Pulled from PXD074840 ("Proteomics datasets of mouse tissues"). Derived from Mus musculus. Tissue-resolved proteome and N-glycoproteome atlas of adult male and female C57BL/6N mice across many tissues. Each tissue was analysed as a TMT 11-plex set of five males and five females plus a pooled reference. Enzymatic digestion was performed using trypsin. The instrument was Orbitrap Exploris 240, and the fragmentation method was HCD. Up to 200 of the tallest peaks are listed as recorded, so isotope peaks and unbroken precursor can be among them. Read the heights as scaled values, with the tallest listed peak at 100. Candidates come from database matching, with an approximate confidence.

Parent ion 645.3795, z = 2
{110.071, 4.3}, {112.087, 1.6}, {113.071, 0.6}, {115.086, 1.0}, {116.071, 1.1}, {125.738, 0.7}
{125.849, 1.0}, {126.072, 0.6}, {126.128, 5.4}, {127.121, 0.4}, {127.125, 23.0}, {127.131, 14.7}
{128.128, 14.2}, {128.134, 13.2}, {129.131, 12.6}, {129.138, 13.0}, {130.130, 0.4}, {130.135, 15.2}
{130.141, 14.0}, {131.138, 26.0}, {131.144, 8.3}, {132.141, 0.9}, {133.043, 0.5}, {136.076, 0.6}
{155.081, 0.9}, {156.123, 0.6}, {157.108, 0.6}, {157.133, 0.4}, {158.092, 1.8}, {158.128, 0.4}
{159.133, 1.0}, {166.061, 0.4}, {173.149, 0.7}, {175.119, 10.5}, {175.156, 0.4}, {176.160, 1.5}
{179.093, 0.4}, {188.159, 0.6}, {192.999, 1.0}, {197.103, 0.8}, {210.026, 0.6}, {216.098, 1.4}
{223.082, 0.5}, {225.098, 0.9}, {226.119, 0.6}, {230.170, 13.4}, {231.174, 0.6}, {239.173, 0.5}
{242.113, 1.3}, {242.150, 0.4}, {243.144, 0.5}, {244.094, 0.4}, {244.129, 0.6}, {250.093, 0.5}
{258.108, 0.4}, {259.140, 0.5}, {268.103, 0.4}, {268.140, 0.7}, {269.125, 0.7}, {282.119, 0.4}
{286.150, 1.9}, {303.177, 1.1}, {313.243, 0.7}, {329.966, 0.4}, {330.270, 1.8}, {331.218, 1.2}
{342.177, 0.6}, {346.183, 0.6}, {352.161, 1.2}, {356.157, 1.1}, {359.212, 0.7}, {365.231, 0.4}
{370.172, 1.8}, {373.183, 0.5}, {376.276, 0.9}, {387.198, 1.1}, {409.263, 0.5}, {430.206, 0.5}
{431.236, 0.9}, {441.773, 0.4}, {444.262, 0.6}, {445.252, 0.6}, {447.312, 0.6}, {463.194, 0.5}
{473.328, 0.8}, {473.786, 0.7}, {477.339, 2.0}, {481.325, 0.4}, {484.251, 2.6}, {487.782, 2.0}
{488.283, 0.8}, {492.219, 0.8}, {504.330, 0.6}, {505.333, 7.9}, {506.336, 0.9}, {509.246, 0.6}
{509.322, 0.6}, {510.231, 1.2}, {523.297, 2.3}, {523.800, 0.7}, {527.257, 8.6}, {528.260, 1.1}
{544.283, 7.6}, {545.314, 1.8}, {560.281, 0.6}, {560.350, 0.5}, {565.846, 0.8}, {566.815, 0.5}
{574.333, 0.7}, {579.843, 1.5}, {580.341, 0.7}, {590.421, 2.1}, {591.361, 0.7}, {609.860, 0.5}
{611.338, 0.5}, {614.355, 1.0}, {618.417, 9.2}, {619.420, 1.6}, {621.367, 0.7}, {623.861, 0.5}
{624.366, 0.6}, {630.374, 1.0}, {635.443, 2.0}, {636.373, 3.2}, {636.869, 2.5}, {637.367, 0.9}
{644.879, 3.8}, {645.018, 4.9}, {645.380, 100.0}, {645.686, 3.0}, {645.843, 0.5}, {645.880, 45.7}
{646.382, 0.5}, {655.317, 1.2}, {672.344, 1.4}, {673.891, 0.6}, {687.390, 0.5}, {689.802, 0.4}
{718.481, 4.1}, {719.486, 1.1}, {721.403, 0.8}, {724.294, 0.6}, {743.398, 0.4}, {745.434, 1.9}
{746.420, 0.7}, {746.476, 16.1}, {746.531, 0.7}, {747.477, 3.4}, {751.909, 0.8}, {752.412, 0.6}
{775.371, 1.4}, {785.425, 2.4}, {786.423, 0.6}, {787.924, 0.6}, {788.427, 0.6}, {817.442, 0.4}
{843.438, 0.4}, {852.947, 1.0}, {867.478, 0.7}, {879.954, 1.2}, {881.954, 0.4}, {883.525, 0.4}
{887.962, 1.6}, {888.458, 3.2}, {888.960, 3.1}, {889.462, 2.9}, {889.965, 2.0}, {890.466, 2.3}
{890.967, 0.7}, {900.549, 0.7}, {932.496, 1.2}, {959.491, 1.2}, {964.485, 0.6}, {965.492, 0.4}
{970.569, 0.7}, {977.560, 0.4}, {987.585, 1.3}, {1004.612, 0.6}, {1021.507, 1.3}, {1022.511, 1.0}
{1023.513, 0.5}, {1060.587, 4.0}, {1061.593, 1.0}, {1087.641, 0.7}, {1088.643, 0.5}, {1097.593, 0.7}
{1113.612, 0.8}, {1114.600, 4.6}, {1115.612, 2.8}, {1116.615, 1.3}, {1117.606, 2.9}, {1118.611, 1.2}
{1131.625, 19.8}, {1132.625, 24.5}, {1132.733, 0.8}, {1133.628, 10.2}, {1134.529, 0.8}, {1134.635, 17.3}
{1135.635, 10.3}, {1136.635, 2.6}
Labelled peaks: 112.087 is imm. R-NH3; 126.128 is tag reporter; 127.121 is tag reporter; 127.125 is tag reporter; 127.131 is tag reporter; 128.128 is tag reporter; 128.134 is tag reporter; 129.131 is tag reporter; 129.138 is tag reporter; 130.130 is tag reporter; 130.135 is tag reporter; 130.141 is tag reporter; 131.138 is tag reporter; 131.144 is tag reporter; 132.141 is tag reporter iso1; 157.108 is y1-H2O; 158.092 is y1-NH3; 175.119 is y1; 230.170 is tag ion; 231.174 is tag ion iso1; 242.113 is internal PGS; 286.150 is y2-NH3; 303.177 is y2; 330.270 is a1; 365.231 is b4-NH3++; 370.172 is internal QPGS; 373.183 is y3-NH3; 430.206 is y4-NH3; 441.773 is b6-H2O++; 477.339 is a2; 505.333 is b2; 506.336 is b2 iso1; 527.257 is y5-NH3; 528.260 is y5-NH3 iso1; 544.283 is y5; 590.421 is a3; 618.417 is b3; 619.420 is b3 iso1; 636.373 is p-H2O++; 636.869 is p-H2O++ iso1; 637.367 is p-H2O++ iso2; 645.380 is p++; 645.880 is p++ iso1; 646.382 is p++ iso2; 655.317 is y6-NH3; 672.344 is y6; 718.481 is a4; 719.486 is a4 iso1; 746.476 is b4; 747.477 is b4 iso1; 785.425 is y7; 786.423 is y7 iso1; 883.525 is b6-NH3; 900.549 is b6; 932.496 is y8; 987.585 is b7
Proposed sequence: K[TMT6plex]FLQPGSQR, probability 0.75 / [TMT6plex]-KFLQPGSQR, probability 0.20